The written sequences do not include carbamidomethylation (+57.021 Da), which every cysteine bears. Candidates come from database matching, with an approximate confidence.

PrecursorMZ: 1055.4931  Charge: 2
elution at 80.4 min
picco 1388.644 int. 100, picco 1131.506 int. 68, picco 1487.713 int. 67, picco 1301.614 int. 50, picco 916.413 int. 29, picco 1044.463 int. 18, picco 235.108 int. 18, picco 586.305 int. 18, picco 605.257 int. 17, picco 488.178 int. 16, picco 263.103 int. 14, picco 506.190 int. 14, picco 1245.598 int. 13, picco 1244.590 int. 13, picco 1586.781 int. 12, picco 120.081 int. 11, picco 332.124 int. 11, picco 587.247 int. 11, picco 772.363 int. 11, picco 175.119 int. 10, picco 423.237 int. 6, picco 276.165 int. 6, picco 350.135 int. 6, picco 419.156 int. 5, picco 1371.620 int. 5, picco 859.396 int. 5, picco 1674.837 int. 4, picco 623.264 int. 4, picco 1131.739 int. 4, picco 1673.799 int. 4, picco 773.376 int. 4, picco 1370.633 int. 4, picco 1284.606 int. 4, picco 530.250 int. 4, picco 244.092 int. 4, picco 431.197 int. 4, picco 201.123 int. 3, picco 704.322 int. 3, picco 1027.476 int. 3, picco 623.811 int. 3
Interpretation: DFSSSVVSGLSQGSGEYFTR
Estimated confidence: very strong
Close rivals: -
PTMs: none; Formula: C91H136N24O34; Mass error: +3.1 ppm; Intensity explained: 87%; Bonds covered: 16 of 19; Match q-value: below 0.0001; Protein match: Peptidase A1 domain-containing protein (A0A3Q7ELT8); Protein positions: 124-143; Taxon: Solanum lycopersicum; Measured neutral mass: 2108.972 Da; Stretches of unproven order: D1-F2, S11-Q12, G15-E16
Peak identities: {"1388.644": "y13", "1131.506": "y10", "1487.713": "y14", "1301.614": "y12", "916.413": "y8", "235.108": "a2", "586.305": "y4", "605.257": "b6-H2O", "263.103": "b2", "506.190": "b5-H2O", "1245.598": "y11 isotope", "1244.590": "y11", "1586.781": "y15", "120.081": "immonium F", "332.124": "b3-H2O", "772.363": "y6", "175.119": "y1", "423.237": "y3", "276.165": "y2", "350.135": "b3", "419.156": "b4-H2O", "1371.620": "y13-NH3", "859.396": "y7", "623.264": "b6", "1673.799": "y16", "1370.633": "y13-H2O", "201.123": "internal LS", "704.322": "b7-H2O"}

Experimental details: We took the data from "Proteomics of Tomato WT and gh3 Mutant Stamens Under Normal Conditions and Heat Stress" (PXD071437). organism=Solanum lycopersicum. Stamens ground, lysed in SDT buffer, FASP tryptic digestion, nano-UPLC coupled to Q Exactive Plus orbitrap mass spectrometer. Experimental condition: strain: Micro-Tom; material: stamens from 10 mm floral buds. Protein cleavage by trypsin.